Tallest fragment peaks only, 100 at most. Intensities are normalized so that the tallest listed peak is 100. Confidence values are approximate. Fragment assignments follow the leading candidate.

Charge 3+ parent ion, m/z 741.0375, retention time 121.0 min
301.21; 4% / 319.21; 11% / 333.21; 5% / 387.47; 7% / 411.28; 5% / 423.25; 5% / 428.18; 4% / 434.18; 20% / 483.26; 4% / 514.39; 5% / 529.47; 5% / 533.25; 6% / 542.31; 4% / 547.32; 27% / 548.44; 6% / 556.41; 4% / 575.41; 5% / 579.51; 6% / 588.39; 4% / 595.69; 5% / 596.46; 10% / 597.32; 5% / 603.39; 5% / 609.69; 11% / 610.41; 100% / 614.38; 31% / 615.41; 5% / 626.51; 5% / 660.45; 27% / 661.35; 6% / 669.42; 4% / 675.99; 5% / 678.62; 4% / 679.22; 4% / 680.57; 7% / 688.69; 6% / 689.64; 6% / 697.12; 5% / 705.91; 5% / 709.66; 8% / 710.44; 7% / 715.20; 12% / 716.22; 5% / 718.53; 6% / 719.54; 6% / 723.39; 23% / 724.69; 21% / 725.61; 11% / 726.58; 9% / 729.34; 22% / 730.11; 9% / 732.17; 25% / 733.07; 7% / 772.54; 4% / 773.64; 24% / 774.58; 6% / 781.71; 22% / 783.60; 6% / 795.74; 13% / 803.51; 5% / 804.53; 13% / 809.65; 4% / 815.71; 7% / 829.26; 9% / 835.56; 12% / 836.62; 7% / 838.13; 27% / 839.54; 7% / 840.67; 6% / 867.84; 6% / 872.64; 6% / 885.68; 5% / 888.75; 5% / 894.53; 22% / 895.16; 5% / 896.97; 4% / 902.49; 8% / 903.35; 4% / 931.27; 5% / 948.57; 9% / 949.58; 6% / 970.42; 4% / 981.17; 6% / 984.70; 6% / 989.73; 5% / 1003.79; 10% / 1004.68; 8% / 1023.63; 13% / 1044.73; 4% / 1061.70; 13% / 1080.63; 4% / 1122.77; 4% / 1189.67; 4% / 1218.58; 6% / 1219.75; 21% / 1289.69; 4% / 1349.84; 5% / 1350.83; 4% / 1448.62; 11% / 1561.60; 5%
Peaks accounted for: {"319.21": "y3", "434.18": "y4", "547.32": "y5", "660.45": "y6", "773.64": "y7", "872.64": "y8", "1044.73": "y10", "804.53": "y15^2", "428.18": "b4", "614.38": "b6", "1448.62": "b14", "724.69": "b14^2", "781.71": "b15^2", "838.13": "b16^2", "894.53": "b17^2", "301.21": "y3-18", "548.44": "y5+i", "615.41": "b6+i", "661.35": "y6+i", "774.58": "y7+i"}
Candidate: QEGISVPDSYTGDVILLDGSR [90%]
Monoisotopic mass: 2220.0910 Da
Matched intensity: 31%
Cleavages seen: 9 of 20
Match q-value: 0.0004
Neutral mass: 2220.091 Da
Stretches of unproven order: Q1-I4, S5-V6, P7-T11, G12-D13, G19-R21

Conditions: This one is from Bacillus subtilis subsp. subtilis str. 168. Experimental condition: strain: 168 trp+; material: cells; extract: trypsin digest; method: LTQ Orbitrap Elite, CID. The sample was digested using trypsin. Precursor fragmentation: CID. The fragment scans are low resolution (about ±0.5 m/z).